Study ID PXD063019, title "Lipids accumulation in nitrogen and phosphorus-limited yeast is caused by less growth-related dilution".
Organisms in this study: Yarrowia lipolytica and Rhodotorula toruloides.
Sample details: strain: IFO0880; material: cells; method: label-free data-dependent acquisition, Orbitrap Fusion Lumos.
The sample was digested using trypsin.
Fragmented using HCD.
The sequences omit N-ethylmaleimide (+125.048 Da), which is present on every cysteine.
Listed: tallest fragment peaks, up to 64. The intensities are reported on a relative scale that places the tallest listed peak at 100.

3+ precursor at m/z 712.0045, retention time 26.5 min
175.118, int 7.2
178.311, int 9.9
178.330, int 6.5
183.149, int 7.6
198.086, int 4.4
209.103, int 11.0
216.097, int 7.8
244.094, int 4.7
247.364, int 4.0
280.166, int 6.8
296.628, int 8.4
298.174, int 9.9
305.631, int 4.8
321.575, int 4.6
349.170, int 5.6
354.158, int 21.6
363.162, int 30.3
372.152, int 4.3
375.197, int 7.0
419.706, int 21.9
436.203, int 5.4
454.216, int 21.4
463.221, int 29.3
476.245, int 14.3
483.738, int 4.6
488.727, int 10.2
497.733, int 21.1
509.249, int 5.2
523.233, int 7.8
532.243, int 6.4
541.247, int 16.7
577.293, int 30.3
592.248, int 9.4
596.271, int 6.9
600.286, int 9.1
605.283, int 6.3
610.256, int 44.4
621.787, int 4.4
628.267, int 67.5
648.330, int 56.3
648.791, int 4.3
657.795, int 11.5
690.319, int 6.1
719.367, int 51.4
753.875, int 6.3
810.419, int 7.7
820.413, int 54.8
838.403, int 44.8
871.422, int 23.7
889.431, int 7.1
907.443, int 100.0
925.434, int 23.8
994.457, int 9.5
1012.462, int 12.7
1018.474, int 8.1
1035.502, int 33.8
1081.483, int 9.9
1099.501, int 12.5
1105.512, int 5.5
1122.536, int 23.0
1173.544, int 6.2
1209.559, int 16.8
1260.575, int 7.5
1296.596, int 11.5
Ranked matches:
#1 HAASSSSPLSSSQSTAATTAER 99%
Chemical formula: C84H140N28O37
Monoisotopic mass: 2132.9934 Da
Precursor error: -0.8 ppm
Bond coverage: 15 of 21
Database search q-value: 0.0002
Neutral mass: 2132.992 Da
Order not shown by the fragments: H1-A2, A3-S7, A20-E21
Annotated peaks: y9 = 907.443; b7 = 628.267; y6 = 648.330; y8 = 820.413; y7 = 719.367; b9 = 838.403; b7-H2O = 610.256; y10 = 1035.502; y5 = 577.293; b8^2 = 363.162; b10^2 = 463.221; b10 = 925.434; y11 = 1122.536; b9^2 = 419.706; b8-H2O^2 = 354.158; b10-H2O^2 = 454.216; b11-H2O^2 = 497.733; y12 = 1209.559; y4 = 476.245; b11 = 1012.462; b12 = 1099.501; y13 = 1296.596; b14^2 = 657.795; b2 = 209.103; int. SPL = 298.174; b12-H2O = 1081.483; b11-H2O = 994.457; y10-NH3 = 1018.474; int. SQ = 216.097; y1 = 175.118; y9-H2O = 889.431; y3 = 375.197; int. SPL-H2O = 280.166; y12^2 = 605.283; y15^2 = 753.875; y11-NH3 = 1105.512; y10-H2O^2 = 509.249; b7-H2O^2 = 305.631; int. SQ-H2O = 198.086; b14-H2O^2 = 648.791